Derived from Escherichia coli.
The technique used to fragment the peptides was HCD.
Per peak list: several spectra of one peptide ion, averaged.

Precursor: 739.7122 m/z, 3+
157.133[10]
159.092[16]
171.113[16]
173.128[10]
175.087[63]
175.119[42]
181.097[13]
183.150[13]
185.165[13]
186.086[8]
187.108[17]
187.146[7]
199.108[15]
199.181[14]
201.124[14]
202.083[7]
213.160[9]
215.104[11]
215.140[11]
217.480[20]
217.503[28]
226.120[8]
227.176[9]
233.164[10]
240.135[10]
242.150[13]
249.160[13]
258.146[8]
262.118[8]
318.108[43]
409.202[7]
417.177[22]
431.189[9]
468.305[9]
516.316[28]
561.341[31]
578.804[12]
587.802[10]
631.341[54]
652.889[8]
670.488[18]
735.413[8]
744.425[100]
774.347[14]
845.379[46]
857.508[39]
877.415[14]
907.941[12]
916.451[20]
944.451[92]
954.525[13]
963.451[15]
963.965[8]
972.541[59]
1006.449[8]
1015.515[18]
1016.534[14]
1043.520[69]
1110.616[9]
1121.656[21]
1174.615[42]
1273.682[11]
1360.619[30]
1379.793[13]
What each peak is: {"175.119": "y1 +R", "516.316": "y4 +EVI", "631.341": "y5 +D", "744.425": "y6 +L", "857.508": "y7 +I", "972.541": "y8 +D", "1174.615": "y9 +W[Oxidation]", "587.802": "y9 2+", "1273.682": "y10 +V", "774.347": "b6", "845.379": "b7 +A", "944.451": "b8 +V", "1043.520": "b9 +V", "1360.619": "b11 +W[Oxidation]D", "954.525": "y8-H2O", "578.804": "y9-H2O 2+", "916.451": "a8", "1015.515": "a9", "171.113": "int. AV", "185.165": "int. VI-CO", "199.181": "int. IL-CO", "213.160": "int. VI", "227.176": "int. IL", "318.108": "int. W[Oxidation]D", "417.177": "int. VW[Oxidation]D", "431.189": "int. W[Oxidation]DI", "159.092": "immonium W", "1016.534": "a9 isotope"}
Shortlist:
- MVEREEAVVW[Oxidation]DILDEVIR, near certain
Calculated mass: 2216.1147 Da
Bonds covered: 10 of 17
Organism: Escherichia coli